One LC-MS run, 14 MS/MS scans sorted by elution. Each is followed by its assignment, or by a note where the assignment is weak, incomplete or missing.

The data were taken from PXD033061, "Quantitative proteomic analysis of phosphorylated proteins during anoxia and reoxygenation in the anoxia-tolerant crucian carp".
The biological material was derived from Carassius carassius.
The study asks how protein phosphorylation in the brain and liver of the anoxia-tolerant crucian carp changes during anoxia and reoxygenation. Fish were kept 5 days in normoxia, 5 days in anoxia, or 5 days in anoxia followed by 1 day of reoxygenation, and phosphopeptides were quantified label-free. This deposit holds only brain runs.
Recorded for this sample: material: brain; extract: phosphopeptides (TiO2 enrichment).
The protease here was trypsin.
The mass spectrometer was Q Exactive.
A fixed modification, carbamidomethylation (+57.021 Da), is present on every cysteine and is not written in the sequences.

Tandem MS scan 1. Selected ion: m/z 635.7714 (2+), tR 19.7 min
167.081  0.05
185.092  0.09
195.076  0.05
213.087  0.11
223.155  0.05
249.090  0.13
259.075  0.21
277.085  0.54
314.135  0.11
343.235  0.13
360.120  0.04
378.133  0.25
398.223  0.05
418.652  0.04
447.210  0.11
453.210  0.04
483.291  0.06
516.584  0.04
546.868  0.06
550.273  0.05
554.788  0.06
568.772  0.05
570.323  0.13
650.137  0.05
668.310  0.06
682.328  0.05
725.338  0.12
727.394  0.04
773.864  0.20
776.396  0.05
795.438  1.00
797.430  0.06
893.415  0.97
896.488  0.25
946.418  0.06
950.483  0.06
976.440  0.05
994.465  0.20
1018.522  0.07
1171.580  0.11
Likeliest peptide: M[+15.9949]ETPQSAS[+79.9663]PVK - 95%
Labelled peaks: 213.087 [b2-CH4SO], 249.090 [a2], 259.075 [b2-H2O], 277.085 [b2], 314.135 [b3-CH4SO], 343.235 [y3], 360.120 [b3-H2O], 378.133 [b3], 398.223 [y8-H3PO4^2+], 447.210 [y8^2+], 483.291 [y5-H3PO4], 570.323 [y6-H3PO4], 668.310 [y6], 795.438 [y8-H3PO4], 893.415 [y8], 896.488 [y9-H3PO4], 976.440 [y9-H2O], 994.465 [y9]

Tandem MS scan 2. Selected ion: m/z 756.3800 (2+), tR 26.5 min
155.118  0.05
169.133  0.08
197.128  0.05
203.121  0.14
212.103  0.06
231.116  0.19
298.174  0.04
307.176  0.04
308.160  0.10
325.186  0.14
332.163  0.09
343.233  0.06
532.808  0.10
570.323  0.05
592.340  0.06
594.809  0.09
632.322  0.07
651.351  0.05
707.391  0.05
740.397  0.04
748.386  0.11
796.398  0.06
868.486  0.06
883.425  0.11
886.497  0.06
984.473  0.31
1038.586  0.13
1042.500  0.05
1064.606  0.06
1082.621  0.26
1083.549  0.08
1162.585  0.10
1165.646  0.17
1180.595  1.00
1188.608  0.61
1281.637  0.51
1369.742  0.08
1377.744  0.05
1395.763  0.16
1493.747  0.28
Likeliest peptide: VMTPVTSGKTS[+79.9663]PVK - 75%; alternatively VMTPVTSGKT[+79.9663]SPVK - 20%
The peaks do not settle the modification site.
Labelled peaks (top candidate): 169.133 [int. PV-CO], 197.128 [int. PV], 203.121 [a2], 231.116 [b2], 298.174 [int. TPV], 332.163 [b3], 343.233 [y3], 570.323 [int. PVTSGK], 592.340 [y12-H3PO4^2+], 632.322 [y12-H2O^2+], 707.391 [precursor-H3PO4^2+], 796.398 [y7], 883.425 [y8], 886.497 [y9-H3PO4], 984.473 [y9], 1082.621 [y11-H3PO4], 1083.549 [y10], 1162.585 [y11-H2O], 1180.595 [y11], 1281.637 [y12]

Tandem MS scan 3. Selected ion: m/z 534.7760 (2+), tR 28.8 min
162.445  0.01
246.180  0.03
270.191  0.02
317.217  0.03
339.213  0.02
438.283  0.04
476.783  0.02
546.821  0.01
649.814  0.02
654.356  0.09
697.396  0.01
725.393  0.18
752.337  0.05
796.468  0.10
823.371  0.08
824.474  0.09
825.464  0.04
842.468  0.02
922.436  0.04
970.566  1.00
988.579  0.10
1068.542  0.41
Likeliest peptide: RLS[+79.9663]VSEAVK - 95%; alternatively RLSVS[+79.9663]EAVK - 5%
The peaks do not settle the modification site.
Labelled peaks (top candidate): 246.180 [y2], 270.191 [b2], 317.217 [y3], 339.213 [b3-H3PO4], 438.283 [b4-H3PO4], 654.356 [b6-H3PO4], 725.393 [b7-H3PO4], 752.337 [b6], 823.371 [b7], 922.436 [b8], 1068.542 [precursor]

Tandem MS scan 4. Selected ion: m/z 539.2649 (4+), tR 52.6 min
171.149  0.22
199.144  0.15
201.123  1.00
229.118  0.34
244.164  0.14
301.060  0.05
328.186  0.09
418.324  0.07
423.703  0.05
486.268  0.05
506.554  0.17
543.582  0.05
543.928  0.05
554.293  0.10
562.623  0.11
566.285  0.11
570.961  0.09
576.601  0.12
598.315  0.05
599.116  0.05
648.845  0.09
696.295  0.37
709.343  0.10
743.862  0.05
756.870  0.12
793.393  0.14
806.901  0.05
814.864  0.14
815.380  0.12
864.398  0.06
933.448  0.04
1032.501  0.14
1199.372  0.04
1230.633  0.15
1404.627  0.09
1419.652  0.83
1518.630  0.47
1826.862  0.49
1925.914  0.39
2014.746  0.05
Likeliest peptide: DLVVVSHWEAGHKPSTS[+79.9663]PK - 75%; alternatively DLVVVSHWEAGHKPS[+79.9663]TSPK - 10%; alternatively DLVVVSHWEAGHKPST[+79.9663]SPK - 5%
The peaks do not settle the modification site.
Labelled peaks (top candidate): 171.149 [int. VV-CO], 199.144 [int. VV], 201.123 [a2], 229.118 [b2], 244.164 [y2], 328.186 [b3], 543.582 [y14^3+], 576.601 [y15^3+], 598.315 [y6-H3PO4], 696.295 [y6], 814.864 [y14^2+], 864.398 [y15^2+], 1404.627 [y12], 1826.862 [y16], 1925.914 [y17]

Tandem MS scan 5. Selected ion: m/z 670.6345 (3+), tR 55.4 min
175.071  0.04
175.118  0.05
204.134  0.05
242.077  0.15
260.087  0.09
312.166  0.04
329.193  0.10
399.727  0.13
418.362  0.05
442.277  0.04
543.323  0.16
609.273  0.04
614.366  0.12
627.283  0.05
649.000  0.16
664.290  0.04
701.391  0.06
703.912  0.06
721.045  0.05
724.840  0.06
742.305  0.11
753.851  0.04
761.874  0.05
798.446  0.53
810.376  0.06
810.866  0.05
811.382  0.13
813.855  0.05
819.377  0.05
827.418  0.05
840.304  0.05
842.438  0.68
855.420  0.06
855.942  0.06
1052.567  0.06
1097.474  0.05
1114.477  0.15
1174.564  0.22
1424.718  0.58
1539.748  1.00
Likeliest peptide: DSGLDS[+79.9663]ASRQDPSATLPGR - 55%; alternatively DSGLDSAS[+79.9663]RQDPSATLPGR - 45%
The peaks do not settle the modification site.
Labelled peaks (top candidate): 175.071 [a2], 175.118 [y1], 242.077 [b3-H2O], 260.087 [b3], 312.166 [y3-NH3], 329.193 [y3], 399.727 [y8^2+], 442.277 [y4], 543.323 [y5], 614.366 [y6], 701.391 [y7], 798.446 [y8], 819.377 [y15^2+], 855.420 [y17-H3PO4^2+], 1114.477 [b11-H3PO4], 1424.718 [y14-H3PO4], 1539.748 [y15-H3PO4]

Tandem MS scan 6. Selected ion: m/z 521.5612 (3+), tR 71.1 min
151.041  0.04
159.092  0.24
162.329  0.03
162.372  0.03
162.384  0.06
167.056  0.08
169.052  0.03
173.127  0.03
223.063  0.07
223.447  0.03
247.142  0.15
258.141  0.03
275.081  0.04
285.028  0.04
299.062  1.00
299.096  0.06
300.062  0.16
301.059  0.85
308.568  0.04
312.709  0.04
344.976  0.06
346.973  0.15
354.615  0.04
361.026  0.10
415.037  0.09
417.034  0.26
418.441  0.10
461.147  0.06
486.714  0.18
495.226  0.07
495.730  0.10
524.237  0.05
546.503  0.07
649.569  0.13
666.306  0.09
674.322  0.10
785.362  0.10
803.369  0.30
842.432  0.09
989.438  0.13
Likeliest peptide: NCDALWEDFHQK - 90%
Labelled peaks: 159.092 [immonium W], 258.141 [y2-NH3], 275.081 [b2], 461.147 [b4], 486.714 [y7-NH3^2+], 495.226 [y7^2+], 674.322 [y5], 785.362 [y6-H2O], 803.369 [y6], 989.438 [y7]

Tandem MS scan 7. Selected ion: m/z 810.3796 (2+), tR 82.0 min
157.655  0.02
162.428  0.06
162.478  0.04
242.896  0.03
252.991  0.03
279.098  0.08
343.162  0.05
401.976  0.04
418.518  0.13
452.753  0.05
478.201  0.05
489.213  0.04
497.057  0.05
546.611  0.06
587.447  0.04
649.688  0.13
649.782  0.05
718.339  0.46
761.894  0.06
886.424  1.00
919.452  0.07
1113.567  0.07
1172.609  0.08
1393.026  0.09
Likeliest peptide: DYLDNLPAPGGSEGSK - 90%
Labelled peaks: 279.098 [b2], 343.162 [int. LDN], 718.339 [y8], 886.424 [y10], 1113.567 [y12]

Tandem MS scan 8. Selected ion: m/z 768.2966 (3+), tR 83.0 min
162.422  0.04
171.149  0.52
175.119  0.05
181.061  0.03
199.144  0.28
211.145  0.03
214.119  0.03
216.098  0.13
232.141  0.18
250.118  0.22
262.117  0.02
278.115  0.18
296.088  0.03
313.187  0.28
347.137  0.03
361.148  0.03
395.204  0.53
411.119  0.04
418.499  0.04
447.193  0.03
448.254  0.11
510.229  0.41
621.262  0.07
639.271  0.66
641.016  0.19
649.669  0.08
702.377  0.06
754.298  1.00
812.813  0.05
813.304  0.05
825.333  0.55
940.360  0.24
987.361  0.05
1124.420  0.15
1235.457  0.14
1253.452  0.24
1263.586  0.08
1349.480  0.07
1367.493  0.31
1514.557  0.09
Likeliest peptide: VVNYSQFNES[+79.9663]DDADEDYGR - 99%
Labelled peaks: 171.149 [a2], 175.119 [y1], 199.144 [b2], 214.119 [int. VN], 216.098 [int. SQ], 232.141 [y2], 250.118 [int. NY-CO], 262.117 [int. FN], 278.115 [int. NY], 313.187 [b3], 395.204 [y3], 510.229 [y4], 621.262 [y5-H2O], 639.271 [y5], 754.298 [y6], 825.333 [y7], 940.360 [y8], 1124.420 [y10-H3PO4], 1253.452 [y11-H3PO4], 1367.493 [y12-H3PO4], 1514.557 [y13-H3PO4]

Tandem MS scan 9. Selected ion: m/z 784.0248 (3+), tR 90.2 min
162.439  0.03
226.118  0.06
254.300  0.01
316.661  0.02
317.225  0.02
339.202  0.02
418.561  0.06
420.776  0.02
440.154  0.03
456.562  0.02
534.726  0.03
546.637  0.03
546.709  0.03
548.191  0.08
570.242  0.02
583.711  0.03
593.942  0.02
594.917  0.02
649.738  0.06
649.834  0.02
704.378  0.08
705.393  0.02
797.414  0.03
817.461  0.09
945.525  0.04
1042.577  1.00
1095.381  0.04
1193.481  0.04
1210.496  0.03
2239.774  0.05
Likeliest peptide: GHYS[+79.9663]PQETDAAAPQLTEDLVK - 90%
Labelled peaks: 226.118 [int. PQ], 339.202 [int. PQL], 440.154 [b7^2+], 534.726 [b10-H3PO4^2+], 548.191 [b9^2+], 570.242 [b11-H3PO4^2+], 583.711 [b10^2+], 704.378 [y6], 817.461 [y7], 945.525 [y8], 1042.577 [y9], 1095.381 [b9], 1210.496 [b12-H3PO4]

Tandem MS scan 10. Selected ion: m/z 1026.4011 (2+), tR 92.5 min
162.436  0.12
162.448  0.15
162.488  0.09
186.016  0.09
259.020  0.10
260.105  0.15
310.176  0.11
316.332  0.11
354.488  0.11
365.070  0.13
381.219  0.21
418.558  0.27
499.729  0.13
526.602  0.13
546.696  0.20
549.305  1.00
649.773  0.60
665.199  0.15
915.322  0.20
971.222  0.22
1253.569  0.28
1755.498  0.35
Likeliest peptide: MQDS[+79.9663]QEETDMDLPAAYK - 85%
Labelled peaks: 260.105 [b2], 310.176 [y2], 381.219 [y3], 549.305 [y5], 1253.569 [y11]

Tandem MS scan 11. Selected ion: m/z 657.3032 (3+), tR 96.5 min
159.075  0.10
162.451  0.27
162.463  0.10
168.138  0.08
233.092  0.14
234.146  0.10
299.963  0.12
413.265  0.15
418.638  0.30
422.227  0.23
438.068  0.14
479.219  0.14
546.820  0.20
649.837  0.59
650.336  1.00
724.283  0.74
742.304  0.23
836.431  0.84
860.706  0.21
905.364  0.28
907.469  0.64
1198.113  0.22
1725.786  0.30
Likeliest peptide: RSS[+79.9663]MSLYSAASVIDTSSK - 35%; alternatively RS[+79.9663]SMSLYSAASVIDTSSK - 30%; alternatively RSSMS[+79.9663]LYSAASVIDTSSK - 20%
The peaks do not settle the modification site.
Labelled peaks (top candidate): 159.075 [int. SA], 234.146 [y2], 422.227 [y4], 650.336 [y6], 724.283 [b6-H2O], 742.304 [b6], 836.431 [y8], 905.364 [b7], 907.469 [y9], 1725.786 [b17-H3PO4]

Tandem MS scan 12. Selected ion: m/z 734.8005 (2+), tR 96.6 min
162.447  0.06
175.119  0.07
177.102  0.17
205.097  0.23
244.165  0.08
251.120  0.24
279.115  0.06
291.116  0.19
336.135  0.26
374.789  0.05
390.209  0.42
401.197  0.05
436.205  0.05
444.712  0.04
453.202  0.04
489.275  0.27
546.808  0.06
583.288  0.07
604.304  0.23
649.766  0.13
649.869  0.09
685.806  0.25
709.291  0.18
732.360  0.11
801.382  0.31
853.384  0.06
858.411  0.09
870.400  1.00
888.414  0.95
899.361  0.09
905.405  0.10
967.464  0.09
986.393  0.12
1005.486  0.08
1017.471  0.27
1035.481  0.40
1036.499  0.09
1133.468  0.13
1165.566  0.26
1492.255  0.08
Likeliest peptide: GFMFSS[+79.9663]QDVSQR - 99%
Labelled peaks: 175.119 [y1], 177.102 [a2], 205.097 [b2], 251.120 [int. FM-CO], 279.115 [int. FM], 336.135 [b3], 390.209 [y3], 401.197 [y7-H3PO4^2+], 444.712 [y8-H3PO4^2+], 489.275 [y4], 604.304 [y5], 685.806 [precursor-H3PO4^2+], 732.360 [y6], 801.382 [y7-H3PO4], 888.414 [y8-H3PO4], 899.361 [y7], 986.393 [y8], 1035.481 [y9-H3PO4], 1133.468 [y9]

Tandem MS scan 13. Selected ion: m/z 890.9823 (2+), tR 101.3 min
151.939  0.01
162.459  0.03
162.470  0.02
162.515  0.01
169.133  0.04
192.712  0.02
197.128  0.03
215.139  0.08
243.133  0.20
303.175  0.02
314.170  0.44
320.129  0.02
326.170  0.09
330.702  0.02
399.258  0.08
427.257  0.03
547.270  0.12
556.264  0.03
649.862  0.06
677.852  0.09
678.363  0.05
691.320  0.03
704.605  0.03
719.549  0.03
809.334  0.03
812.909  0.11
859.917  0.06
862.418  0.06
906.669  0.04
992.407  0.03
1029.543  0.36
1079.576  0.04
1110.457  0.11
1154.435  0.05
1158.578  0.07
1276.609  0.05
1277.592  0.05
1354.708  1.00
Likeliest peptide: IEALPVEPVTEEVVEK - 90%
Labelled peaks: 169.133 [int. PV-CO], 197.128 [int. PV], 215.139 [a2], 243.133 [b2], 314.170 [b3], 326.170 [int. PVE], 399.258 [a4], 427.257 [b4], 556.264 [int. PVTEE], 677.852 [y12^2+], 1029.543 [y9], 1158.578 [y10], 1354.708 [y12]

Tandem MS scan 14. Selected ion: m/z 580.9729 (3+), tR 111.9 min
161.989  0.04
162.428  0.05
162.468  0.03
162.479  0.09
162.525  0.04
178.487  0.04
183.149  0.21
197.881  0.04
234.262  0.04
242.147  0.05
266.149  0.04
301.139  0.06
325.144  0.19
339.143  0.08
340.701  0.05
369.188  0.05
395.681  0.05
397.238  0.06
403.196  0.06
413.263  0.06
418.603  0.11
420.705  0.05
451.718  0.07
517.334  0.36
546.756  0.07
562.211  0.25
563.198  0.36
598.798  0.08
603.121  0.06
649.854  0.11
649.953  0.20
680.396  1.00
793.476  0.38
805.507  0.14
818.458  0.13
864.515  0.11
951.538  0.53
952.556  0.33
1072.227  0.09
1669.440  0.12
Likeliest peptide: QRS[+79.9663]GAPISALYGLSLK - 90%
Labelled peaks: 339.143 [b6^2+], 340.701 [y6^2+], 395.681 [b7^2+], 397.238 [y7^2+], 517.334 [y5], 562.211 [b5-H2O], 563.198 [b5-NH3], 680.396 [y6], 793.476 [y7], 864.515 [y8], 951.538 [y9]